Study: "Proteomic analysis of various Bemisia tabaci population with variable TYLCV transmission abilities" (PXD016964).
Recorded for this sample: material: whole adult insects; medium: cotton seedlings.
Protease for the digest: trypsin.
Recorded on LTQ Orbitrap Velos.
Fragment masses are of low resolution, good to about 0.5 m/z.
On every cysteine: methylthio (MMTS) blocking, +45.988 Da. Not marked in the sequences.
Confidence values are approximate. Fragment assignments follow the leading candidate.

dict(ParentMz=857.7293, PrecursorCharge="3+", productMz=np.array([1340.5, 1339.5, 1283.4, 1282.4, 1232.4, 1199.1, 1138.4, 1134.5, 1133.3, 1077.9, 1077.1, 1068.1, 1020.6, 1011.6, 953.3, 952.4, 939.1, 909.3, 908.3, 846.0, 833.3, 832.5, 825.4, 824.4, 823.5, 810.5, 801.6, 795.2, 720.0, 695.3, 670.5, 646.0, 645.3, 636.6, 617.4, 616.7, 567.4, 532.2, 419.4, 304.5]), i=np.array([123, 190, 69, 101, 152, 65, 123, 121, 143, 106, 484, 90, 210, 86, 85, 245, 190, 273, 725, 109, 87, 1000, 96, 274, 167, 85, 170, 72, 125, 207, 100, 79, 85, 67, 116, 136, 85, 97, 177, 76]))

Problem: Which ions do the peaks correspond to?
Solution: 532.2 = y4, 567.4 = b10++, 616.7 = b11++, 645.3 = b12++, 670.5 = y11++, 695.3 = y5, 720.0 = y12++, 795.2 = b7, 801.6 = b15-H2O++ or b15-NH3++, 810.5 = b15++, 824.4 = y6, 825.4 = y6 iso1, 832.5 = y14++, 908.3 = b8, 909.3 = b8 iso1, 939.1 = b17++, 952.4 = y7, 953.3 = y7 iso1, 1011.6 = b18-H2O++, 1020.6 = b18++, 1068.1 = y18++ or b19-H2O++, 1077.1 = b19++, 1133.3 = b10, 1138.4 = y8, 1199.1 = b21++, 1232.4 = b11, 1282.4 = y10, 1283.4 = y10 iso1, 1339.5 = y11, 1340.5 = y11 iso1

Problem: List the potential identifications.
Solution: HIADQDDLPQVGGSWQEYIDER
Assignment confidence: 0.99

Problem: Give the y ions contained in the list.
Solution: y4, y5, y6, y7, y8, y10, y11, y12 and y14.

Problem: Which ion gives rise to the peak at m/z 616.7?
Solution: The ion at m/z 616.7 is b11++, corresponding to the first 11 residues (HIADQDDLPQV), charge 2+.

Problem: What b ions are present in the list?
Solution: b7, b8, b10, b11, b12, b15, b17, b18, b19 and b21.